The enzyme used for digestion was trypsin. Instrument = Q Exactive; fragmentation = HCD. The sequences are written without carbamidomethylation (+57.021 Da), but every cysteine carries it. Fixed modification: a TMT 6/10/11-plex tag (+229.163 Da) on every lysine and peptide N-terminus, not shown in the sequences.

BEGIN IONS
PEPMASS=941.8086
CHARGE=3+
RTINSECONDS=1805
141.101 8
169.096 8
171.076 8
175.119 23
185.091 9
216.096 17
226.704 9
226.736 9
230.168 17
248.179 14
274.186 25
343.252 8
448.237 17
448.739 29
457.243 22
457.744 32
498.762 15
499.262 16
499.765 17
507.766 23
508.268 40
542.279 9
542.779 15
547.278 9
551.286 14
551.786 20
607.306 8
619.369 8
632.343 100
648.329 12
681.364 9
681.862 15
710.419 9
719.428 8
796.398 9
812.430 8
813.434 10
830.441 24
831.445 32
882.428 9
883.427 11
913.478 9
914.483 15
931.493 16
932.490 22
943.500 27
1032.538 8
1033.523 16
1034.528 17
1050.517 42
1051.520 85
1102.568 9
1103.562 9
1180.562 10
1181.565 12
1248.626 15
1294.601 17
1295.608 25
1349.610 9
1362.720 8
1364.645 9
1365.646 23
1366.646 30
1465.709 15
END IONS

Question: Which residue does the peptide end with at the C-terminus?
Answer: Residue: arginine (R).

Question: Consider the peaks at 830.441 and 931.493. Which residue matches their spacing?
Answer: With a residue mass of 101.048, threonine (T) matches the gap of 101.052.

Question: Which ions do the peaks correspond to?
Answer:
  175.119 y1 +R
  274.186 y2 +V
  547.278 y5 +GSE
  648.329 y6 +T
  882.428 y8 +SF
  1050.517 y10 +PA
  1364.645 y13 +ANE
  343.252 b1 +L
  632.343 b4 +SSD
  830.441 b6 +PT
  931.493 b7 +T
  1032.538 b8 +T
  812.430 b6-H2O
  913.478 b7-H2O
  230.168 intact tag

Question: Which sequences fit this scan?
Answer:
  LSSDPTTTSQLVANEPASFTGSEVR (high)

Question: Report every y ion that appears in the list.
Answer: y1, y2, y5, y6, y8, y10 and y13.